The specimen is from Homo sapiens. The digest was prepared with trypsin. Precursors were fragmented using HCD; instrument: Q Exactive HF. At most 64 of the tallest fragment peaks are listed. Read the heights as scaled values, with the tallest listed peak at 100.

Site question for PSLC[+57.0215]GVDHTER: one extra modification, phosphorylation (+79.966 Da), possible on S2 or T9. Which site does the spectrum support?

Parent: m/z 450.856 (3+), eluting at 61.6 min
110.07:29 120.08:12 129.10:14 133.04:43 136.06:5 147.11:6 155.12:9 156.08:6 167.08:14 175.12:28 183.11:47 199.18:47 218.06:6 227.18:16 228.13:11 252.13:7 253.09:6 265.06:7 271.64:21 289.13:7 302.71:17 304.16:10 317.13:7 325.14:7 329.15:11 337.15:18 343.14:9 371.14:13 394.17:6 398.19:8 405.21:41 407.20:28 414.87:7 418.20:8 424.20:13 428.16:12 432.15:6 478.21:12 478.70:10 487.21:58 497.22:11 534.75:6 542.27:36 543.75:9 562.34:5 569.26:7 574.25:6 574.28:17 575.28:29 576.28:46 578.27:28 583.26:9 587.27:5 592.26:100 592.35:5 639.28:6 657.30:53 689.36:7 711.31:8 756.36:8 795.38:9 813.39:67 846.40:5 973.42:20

The ion evidence from y8++ at 487.21, y5 at 657.30 and y7 at 813.39 matches a modified S2 and not a modification on T9. The location is S2: PS[+79.9663]LC[+57.0215]GVDHTER.

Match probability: 99%
Peaks accounted for: 110.07 Imm-H, 133.04 Imm-C(cam), 167.08 b2-H3PO4, 175.12 y1, 218.06 int C[+57.0215]G, 253.09 int DH, 265.06 b2, 271.64 y4++, 304.16 y2, 317.13 int C[+57.0215]GV, 325.14 y8+++, 329.15 y5++, 398.19 y7-H2O++, 405.21 y3, 407.20 y7++, 418.20 p-H3PO4+++, 432.15 int C[+57.0215]GVD, 478.21 y8-H2O++, 478.70 y8-NH3++, 487.21 y8++, 497.22 b5-H3PO4, 534.75 y9-H2O++, 542.27 y4, 543.75 y9++, 578.27 y10-H3PO4++, 639.28 y5-H2O, 657.30 y5, 711.31 b7-H3PO4, 756.36 y6, 795.38 y7-H2O, 813.39 y7, 973.42 y8